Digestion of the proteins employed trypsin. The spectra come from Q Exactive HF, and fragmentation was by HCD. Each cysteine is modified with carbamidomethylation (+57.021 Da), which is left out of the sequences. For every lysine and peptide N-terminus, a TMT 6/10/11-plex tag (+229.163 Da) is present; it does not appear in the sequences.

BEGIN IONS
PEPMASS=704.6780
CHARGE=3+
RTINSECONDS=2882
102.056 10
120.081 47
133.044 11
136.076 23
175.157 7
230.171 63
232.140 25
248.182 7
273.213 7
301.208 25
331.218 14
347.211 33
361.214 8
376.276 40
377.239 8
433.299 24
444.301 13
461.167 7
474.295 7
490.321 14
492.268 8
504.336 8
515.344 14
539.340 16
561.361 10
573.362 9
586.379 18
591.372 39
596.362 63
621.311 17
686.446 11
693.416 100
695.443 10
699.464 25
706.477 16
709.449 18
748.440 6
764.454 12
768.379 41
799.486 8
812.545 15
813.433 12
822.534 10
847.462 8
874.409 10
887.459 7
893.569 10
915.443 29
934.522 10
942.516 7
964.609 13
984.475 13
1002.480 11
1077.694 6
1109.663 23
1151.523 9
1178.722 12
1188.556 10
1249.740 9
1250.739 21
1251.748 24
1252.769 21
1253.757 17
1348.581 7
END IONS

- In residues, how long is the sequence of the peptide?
  Residue count: 14.

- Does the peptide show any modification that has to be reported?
  Yes (deamidation on Q7).

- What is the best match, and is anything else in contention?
  FDEFFSQ(+0.98)GCAPGYK
Estimated probability: 0.98

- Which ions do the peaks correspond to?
  * 376.28 = y1
* 539.34 = y2
* 596.36 = y3
* 693.42 = y4
* 347.21 = y4^2+
* 764.45 = y5
* 377.24 = b1
* 492.27 = b2
* 621.31 = b3
* 768.38 = b4
* 915.44 = b5
* 1002.48 = b6
* 1188.56 = b8
* 1348.58 = b9
* 984.48 = b6-H2O
* 102.06 = imm. E
* 120.08 = imm. F
* 133.04 = imm. C(cam)
* 136.08 = imm. Y
* 230.17 = whole tag

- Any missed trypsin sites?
  No.